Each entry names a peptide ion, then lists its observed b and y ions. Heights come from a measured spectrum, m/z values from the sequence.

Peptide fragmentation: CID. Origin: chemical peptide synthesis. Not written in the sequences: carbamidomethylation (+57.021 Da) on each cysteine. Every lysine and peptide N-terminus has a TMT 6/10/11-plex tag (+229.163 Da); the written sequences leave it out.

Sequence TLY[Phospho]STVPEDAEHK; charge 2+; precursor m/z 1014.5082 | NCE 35
331.218: 2 <b1>
376.276: 11 <y1>
444.302: 3 <b2>
513.335: 16 <y2>
577.306: 1 <y8++>
642.377: 4 <y3>
671.346: 1 <y10++>
687.332: 6 <b3>
713.414: 50 <y4>
774.364: 2 <b4>
792.861: 3 <y11++>
826.874: 1 <b12++>
828.441: 13 <y5>
849.403: 3 <y12++>
875.411: 7 <b5>
957.484: 27 <y6>
974.480: 74 <b6>
1054.537: 100 <y7>
1153.605: 9 <y8>
1200.575: 7 <b8>
1254.653: 6 <y9>
1315.602: 24 <b9>
1341.685: 8 <y10>
1515.682: 6 <b11>
1584.714: 3 <y11>
1652.741: 6 <b12>
1697.798: 3 <y12>

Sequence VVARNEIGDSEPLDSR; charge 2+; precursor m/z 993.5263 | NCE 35
329.239: 1 <b1>
377.178: 1 <y3>
428.307: 1 <b2>
499.344: 1 <b3>
544.765: 1 <y10++>
587.315: 29 <y5>
592.335: 5 <b9++>
655.445: 2 <b4>
666.307: 1 <y12++>
700.373: 3 <b11++>
716.357: 3 <y6>
744.358: 2 <y13++>
748.899: 1 <b12++>
769.488: 3 <b5>
779.876: 2 <y14++>
803.389: 85 <y7>
805.441: 2 <b13++>
829.411: 3 <y15++>
862.954: 7 <b14++>
898.531: 12 <b6>
906.470: 6 <b15++>
918.416: 7 <y8>
975.438: 33 <y9>
1011.615: 2 <b7>
1068.636: 2 <b8>
1088.522: 9 <y10>
1183.663: 100 <b9>
1217.564: 2 <y11>
1270.695: 5 <b10>
1331.607: 4 <y12>
1399.738: 28 <b11>
1609.875: 2 <b13>
1724.902: 79 <b14>
1811.934: 4 <b15>

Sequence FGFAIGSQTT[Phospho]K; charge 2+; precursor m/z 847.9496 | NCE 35
376.276: 100 <y1>
377.239: 22 <b1>
434.260: 12 <b2>
465.728: 1 <y6++>
522.270: 2 <y7++>
557.290: 4 <y2>
581.328: 27 <b3>
631.323: 2 <y9++>
652.366: 49 <b4>
658.337: 10 <y3>
659.834: 20 <y10++>
765.450: 72 <b5>
786.396: 17 <y4>
822.471: 24 <b6>
873.428: 11 <y5>
909.503: 6 <b7>
930.450: 40 <y6>
1037.562: 20 <b8>
1043.534: 12 <y7>
1114.571: 10 <y8>
1138.609: 9 <b9>
1261.639: 7 <y9>
1318.661: 17 <y10>
1319.623: 12 <b10>

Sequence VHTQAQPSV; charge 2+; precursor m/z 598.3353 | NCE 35
205.118: 3 <y2>
302.171: 47 <y3>
348.206: 3 <b4++>
383.724: 5 <b5++>
430.230: 3 <y4>
434.220: 5 <y8++>
447.753: 46 <b6++>
466.298: 4 <b2>
496.280: 6 <b7++>
539.796: 16 <b8++>
567.345: 3 <b3>
695.404: 6 <b4>
730.373: 1 <y7>
766.441: 11 <b5>
867.432: 1 <y8>
894.500: 100 <b6>

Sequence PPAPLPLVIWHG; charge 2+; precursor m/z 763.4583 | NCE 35
213.098: 1 <y2>
399.178: 23 <y3>
467.779: 2 <y8++>
495.313: 11 <b3>
512.262: 13 <y4>
611.330: 7 <y5>
705.450: 49 <b5>
724.414: 1 <y6>
725.942: 94 <b11++>
821.467: 9 <y7>
915.586: 30 <b7>
1014.655: 53 <b8>
1031.604: 6 <y9>
1127.739: 100 <b9>
1199.693: 6 <y11>
1313.818: 85 <b10>

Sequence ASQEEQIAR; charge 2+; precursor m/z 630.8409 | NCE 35
246.156: 5 <y2>
301.207: 24 <b1>
359.240: 9 <y3>
373.196: 2 <y6++>
388.239: 20 <b2>
437.225: 2 <y7++>
480.741: 3 <y8++>
487.299: 80 <y4>
516.298: 42 <b3>
616.341: 84 <y5>
645.341: 71 <b4>
745.384: 21 <y6>
774.383: 100 <b5>
873.442: 16 <y7>
902.442: 81 <b6>
960.474: 67 <y8>
1015.526: 53 <b7>
1086.563: 75 <b8>

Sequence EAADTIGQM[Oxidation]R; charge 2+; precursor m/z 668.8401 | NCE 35
322.154: 1 <y2>
359.213: 12 <b1>
430.250: 7 <b2>
501.287: 7 <b3>
507.234: 3 <y4>
616.314: 100 <b4>
620.318: 2 <y5>
717.362: 7 <b5>
721.366: 53 <y6>
830.446: 13 <b6>
836.393: 4 <y7>
887.467: 5 <b7>
907.430: 4 <y8>
978.467: 10 <y9>
1015.526: 8 <b8>
1162.561: 5 <b9>

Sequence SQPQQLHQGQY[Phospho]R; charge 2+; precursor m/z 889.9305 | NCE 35
317.202: 17 <b1>
418.149: 7 <y2>
445.261: 60 <b2>
491.219: 2 <y7++>
524.790: 4 <b7++>
542.314: 2 <b3>
546.207: 3 <y3>
555.248: 3 <y8++>
588.820: 6 <b8++>
603.229: 44 <y4>
617.331: 8 <b9++>
619.277: 4 <y9++>
667.804: 8 <y10++>
670.372: 22 <b4>
681.360: 14 <b10++>
731.287: 5 <y5>
798.431: 50 <b5>
802.875: 30 <b11++>
868.346: 66 <y6>
911.515: 37 <b6>
981.430: 27 <y7>
1048.574: 46 <b7>
1109.489: 3 <y8>
1176.632: 38 <b8>
1233.654: 7 <b9>
1237.547: 20 <y9>
1334.600: 100 <y10>
1361.712: 6 <b10>
1462.659: 2 <y11>
1604.742: 7 <b11>

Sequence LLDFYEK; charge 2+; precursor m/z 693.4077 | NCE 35
343.254: 21 <b1>
376.276: 17 <y1>
456.338: 14 <b2>
505.318: 9 <y2>
571.365: 100 <b3>
668.382: 15 <y3>
718.434: 9 <b4>
815.450: 94 <y4>
881.497: 9 <b5>
930.477: 28 <y5>
1010.540: 16 <b6>
1043.561: 30 <y6>

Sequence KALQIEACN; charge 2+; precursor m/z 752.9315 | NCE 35
293.091: 7 <y2>
364.129: 3 <y3>
450.308: 55 <b4++>
493.171: 11 <y4>
506.850: 43 <b5++>
571.371: 99 <b6++>
587.428: 14 <b1>
606.255: 6 <y5>
606.889: 100 <b7++>
658.465: 9 <b2>
686.905: 52 <b8++>
734.314: 2 <y6>
771.549: 13 <b3>
899.608: 27 <b4>
1012.692: 21 <b5>
1141.734: 21 <b6>
1212.772: 19 <b7>

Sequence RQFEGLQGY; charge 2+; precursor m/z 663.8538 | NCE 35
239.103: 3 <y2>
367.161: 5 <y3>
386.271: 8 <b1>
395.724: 31 <b4++>
424.235: 14 <b5++>
480.245: 1 <y4>
480.777: 24 <b6++>
514.330: 4 <b2>
537.267: 3 <y5>
544.806: 95 <b7++>
573.317: 100 <b8++>
790.441: 23 <b4>
813.378: 3 <y7>
847.462: 6 <b5>
941.436: 1 <y8>
960.546: 27 <b6>
1088.605: 6 <b7>
1145.626: 3 <b8>

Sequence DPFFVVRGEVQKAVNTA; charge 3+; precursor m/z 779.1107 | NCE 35
345.197: 19 <b1>
545.816: 5 <b7++>
574.327: 1 <b8++>
589.318: 3 <b3>
638.848: 5 <b9++>
688.382: 2 <b10++>
701.404: 2 <y11++>
736.387: 6 <b4>
752.411: 4 <b11++>
800.473: 2 <y13++>
832.509: 3 <y6>
835.455: 7 <b5>
874.007: 3 <y14++>
931.040: 2 <b12++>
934.524: 4 <b6>
947.541: 1 <y15++>
960.568: 4 <y7>
966.559: 3 <b13++>
996.067: 100 <y16++>
1016.093: 1 <b14++>
1059.636: 5 <y8>
1073.115: 2 <b15++>
1090.625: 22 <b7>
1245.700: 3 <y10>

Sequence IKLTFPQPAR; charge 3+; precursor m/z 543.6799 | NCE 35
175.119: 7 <y1>
284.664: 2 <y5++>
343.254: 12 <b1>
350.760: 14 <b2++>
407.302: 16 <b3++>
408.722: 2 <y7++>
457.826: 29 <b4++>
471.267: 3 <y4>
531.360: 37 <b5++>
568.320: 29 <y5>
579.886: 5 <b6++>
643.893: 100 <y9++>
692.442: 5 <b8++>
700.512: 15 <b2>
715.389: 17 <y6>
727.960: 22 <b9++>
813.596: 2 <b3>
816.436: 8 <y7>
914.644: 2 <b4>
929.520: 6 <y8>
1061.712: 5 <b5>